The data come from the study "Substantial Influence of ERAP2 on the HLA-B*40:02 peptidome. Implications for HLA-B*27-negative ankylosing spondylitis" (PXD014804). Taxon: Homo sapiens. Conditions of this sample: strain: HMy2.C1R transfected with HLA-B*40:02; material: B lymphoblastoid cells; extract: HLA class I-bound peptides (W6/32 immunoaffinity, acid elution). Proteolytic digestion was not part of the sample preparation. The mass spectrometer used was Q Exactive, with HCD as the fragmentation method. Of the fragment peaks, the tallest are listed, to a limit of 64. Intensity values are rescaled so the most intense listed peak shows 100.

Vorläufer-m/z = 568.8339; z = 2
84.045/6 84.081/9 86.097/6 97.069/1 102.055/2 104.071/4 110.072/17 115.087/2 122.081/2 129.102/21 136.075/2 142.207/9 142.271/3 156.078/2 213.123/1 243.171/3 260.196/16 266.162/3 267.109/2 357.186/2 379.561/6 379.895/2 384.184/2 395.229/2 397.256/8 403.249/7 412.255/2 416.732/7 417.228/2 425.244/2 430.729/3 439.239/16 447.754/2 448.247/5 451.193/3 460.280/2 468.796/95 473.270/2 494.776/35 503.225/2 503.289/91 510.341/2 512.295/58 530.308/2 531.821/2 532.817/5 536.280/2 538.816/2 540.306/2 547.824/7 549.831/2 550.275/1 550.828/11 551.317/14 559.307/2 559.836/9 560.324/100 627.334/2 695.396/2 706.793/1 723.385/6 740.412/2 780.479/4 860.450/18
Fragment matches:
- 260.20: y2 +KL
- 397.26: y3 +H
- 510.34: y4 +I
- 780.48: y6 +RN
- 468.80: y7++ +R
- 357.19: b3 +AER
- 627.33: b5 +RN
- 740.41: b6 +I
- 439.24: b7++ +H
- 503.29: b8++ +K
- 243.17: y2-NH3
- 460.28: y7-NH3++
- 723.39: b6-NH3
- 860.45: b7-NH3
- 430.73: b7-NH3++
- 494.78: b8-NH3++
- 559.84: prec-H2O++
- 560.32: prec-NH3++
- 266.16: int HK
- 84.05: Imm-E-H2O
- 84.08: Imm-K-NH3
- 86.10: Imm-L/I
- 102.06: Imm-E
- 110.07: Imm-H
Candidate: AERRNIHKL (98%)
Modified residues: none
Error: -3.7 ppm
Intensity explained: 69%
From protein: Proteasome subunit alpha type-4 (PSMA4, P25789)
Protein's organism: Homo sapiens
Stretches of unproven order: A1-E2, R4-N5